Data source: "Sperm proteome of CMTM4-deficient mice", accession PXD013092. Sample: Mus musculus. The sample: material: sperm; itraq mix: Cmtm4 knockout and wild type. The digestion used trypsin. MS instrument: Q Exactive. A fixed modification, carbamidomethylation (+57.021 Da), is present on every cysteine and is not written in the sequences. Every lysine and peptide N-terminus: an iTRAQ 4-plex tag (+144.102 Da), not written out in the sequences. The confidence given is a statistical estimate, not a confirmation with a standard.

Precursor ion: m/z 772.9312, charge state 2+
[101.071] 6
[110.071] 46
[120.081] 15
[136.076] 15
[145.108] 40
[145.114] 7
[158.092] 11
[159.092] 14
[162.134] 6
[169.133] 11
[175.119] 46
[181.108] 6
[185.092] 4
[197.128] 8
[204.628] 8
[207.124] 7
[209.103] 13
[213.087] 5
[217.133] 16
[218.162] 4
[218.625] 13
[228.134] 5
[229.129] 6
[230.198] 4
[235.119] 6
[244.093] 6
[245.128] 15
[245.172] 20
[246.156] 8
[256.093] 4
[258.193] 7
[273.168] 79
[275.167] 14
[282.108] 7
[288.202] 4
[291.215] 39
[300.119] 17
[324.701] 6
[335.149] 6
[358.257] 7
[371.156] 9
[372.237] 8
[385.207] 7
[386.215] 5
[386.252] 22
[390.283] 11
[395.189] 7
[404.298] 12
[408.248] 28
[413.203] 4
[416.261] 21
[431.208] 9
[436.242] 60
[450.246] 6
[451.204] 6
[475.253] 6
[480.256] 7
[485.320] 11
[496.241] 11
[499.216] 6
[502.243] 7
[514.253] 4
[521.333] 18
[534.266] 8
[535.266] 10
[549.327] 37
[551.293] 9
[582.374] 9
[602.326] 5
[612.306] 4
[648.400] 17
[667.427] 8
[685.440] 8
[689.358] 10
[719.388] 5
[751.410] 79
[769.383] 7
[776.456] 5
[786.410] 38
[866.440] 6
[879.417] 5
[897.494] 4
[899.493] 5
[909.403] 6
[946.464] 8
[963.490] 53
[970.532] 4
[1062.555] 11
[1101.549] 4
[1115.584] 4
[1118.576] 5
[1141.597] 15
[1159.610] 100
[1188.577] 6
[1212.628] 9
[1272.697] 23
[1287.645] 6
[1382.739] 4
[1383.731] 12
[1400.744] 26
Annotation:
ion	m/z
imm. Q	101.071
imm. F	120.081
intact tag	145.108
y1-NH3	158.092
y1	175.119
y2-NH3	229.129
a1	245.172
y2	246.156
b1	273.168
internal PDS-H2O	282.108
internal PDS	300.119
a2	358.257
b2	386.252
internal PDSI	413.203
y4	450.246
internal PVPDS	496.241
internal PDSIT	514.253
y5-NH3	534.266
y5	551.293
b4	582.374
y7	751.410
y8	866.440
y9-NH3	946.464
y9	963.490
y10	1062.555
y11-H2O	1141.597
y11	1159.610
y12	1272.697
Sequence: QLPVPDSITGFAR, 0.99
PTMs: only the fixed ones
Chemical formula: C67[13C]3H113N18[15N]O20
Mass error: -0.1 ppm
Intensity explained: 44%
Cleavages seen: 10 of 12
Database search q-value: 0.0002
Measured neutral mass: 1543.848 Da